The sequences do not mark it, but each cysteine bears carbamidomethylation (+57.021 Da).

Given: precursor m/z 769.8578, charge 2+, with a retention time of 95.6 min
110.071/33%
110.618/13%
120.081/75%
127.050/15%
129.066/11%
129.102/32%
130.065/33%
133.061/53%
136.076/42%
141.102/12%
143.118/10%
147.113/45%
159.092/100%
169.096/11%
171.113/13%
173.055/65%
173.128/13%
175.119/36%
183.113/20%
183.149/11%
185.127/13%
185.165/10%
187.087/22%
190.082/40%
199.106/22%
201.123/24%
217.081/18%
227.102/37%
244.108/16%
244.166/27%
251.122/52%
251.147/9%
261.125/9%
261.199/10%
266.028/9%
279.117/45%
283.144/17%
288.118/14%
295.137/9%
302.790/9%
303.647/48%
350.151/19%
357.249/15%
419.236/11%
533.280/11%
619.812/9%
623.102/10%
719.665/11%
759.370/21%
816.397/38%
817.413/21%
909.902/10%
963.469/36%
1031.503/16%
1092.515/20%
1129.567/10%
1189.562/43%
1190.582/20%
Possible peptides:
* MFAPEFGPENPFR | 99%
Modifications: none; Theoretical neutral mass: 1537.7024 Da; Share of listed intensity explained: 28%; Species: Homo sapiens; Measured neutral mass: 1537.701 Da; Cleavage: one end was not made by the enzyme
Matched peaks:
mz,ion
120.081,Imm-F
175.119,y1
251.122,a2
279.117,b2
350.151,b3
419.236,y3
533.280,y4
759.370,y6
816.397,y7
963.469,y8
1092.515,y9
1189.562,y10

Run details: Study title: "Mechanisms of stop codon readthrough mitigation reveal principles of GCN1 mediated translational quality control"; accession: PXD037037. The study's record names Caenorhabditis elegans and Homo sapiens. Worm lysates were used for GFP-Trap or UV-crosslinked biotinylated-probe mRNA pull-down. Bound proteins were digested on-bead with the iST kit (trypsin) and measured label-free on a Q Exactive HF. Cleaved with trypsin. The peptide ions were fragmented by HCD; the mass spectrometer was Q Exactive HF.